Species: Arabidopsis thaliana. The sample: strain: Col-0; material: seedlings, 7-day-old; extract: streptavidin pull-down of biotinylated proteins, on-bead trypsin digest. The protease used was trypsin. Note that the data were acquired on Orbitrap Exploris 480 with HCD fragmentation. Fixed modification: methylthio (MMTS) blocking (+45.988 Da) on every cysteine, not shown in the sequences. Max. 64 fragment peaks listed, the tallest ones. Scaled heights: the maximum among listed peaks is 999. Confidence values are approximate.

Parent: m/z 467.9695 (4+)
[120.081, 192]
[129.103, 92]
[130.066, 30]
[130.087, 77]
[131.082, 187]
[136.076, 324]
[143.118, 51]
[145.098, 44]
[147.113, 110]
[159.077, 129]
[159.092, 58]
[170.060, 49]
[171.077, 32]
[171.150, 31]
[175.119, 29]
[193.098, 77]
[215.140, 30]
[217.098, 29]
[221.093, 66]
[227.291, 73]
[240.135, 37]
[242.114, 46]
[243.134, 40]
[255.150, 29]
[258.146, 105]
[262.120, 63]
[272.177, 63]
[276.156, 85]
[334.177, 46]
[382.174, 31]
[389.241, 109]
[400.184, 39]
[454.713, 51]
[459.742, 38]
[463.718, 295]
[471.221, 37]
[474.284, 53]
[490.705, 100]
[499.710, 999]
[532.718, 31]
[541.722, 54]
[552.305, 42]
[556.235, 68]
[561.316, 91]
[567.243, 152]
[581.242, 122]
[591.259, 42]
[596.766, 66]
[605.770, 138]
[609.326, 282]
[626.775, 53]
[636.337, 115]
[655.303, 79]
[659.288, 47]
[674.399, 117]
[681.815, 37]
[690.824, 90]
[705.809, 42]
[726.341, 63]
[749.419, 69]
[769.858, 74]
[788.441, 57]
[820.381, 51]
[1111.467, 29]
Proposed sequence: ASATSAAVVSDYVGYLEK + a calcium ion in place of two protons (+37.947 Da) (site open)
ID confidence: 0.90
Not ruled out: none
Observed mass: 1867.849 Da
Fragment assignments:
136.076 imm Y
463.718 precursor-NH3++++
609.326 y5
131.082 a2
605.770 y10++
159.077 b2
147.113 y1
389.241 y3
258.146 y2-H2O
129.103 y1-H2O
690.824 y12++
276.156 y2
655.303 y11++
130.087 y1-NH3
193.098 int. GY-CO
769.858 y14++
556.235 y9++
596.766 y10-H2O++
221.093 int. GY
726.341 y13++
820.381 y15++
334.177 int. GYL
552.305 y4
243.134 int. LE
400.184 b5-H2O
471.221 b6-H2O
681.815 y12-H2O++
215.140 int. LE-CO
1111.467 y9